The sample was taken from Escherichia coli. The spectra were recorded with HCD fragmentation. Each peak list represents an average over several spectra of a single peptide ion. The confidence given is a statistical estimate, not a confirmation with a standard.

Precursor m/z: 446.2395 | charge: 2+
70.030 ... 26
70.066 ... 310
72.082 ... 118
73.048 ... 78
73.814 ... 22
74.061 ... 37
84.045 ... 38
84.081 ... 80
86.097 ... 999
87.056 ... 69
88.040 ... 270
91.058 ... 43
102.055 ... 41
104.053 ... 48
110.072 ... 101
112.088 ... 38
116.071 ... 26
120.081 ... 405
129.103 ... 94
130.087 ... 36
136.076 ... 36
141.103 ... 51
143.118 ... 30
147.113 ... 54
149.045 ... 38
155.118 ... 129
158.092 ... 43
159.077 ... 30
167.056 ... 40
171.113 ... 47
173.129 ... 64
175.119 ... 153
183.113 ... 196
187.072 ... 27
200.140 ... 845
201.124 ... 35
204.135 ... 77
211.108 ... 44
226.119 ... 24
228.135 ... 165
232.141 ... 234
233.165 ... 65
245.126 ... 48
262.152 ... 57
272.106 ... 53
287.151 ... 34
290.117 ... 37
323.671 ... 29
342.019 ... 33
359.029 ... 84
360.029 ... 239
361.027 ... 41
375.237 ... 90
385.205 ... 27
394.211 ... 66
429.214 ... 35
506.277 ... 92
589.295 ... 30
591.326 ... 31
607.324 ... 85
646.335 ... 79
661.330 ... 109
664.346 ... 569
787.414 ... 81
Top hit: NLGTMISR
Reliability: 0.99
Modifications: none; Molecular formula: C36H66N12O12S; Theoretical neutral mass: 890.4644 Da; Matched intensity: 55%; Cleavages seen: 6 of 7; Residues the ladder does not order: N1-L2
Fragment matches:
175.119	y1
262.152	y2
375.237	y3
506.277	y4
607.324	y5
664.346	y6
228.135	b2
158.092	y1-NH3
245.126	y2-NH3
646.335	y6-H2O
323.671	y6-H2O++
211.108	b2-NH3
87.056	a1
200.140	a2
143.118	internal LG-CO
159.077	internal GT
171.113	internal LG
173.129	internal IS-CO
183.113	internal IS-H2O
201.124	internal IS
272.106	internal GTM-H2O
290.117	internal GTM
74.061	Imm-T
86.097	Imm-L/I
104.053	Imm-M
112.088	Imm-R-NH3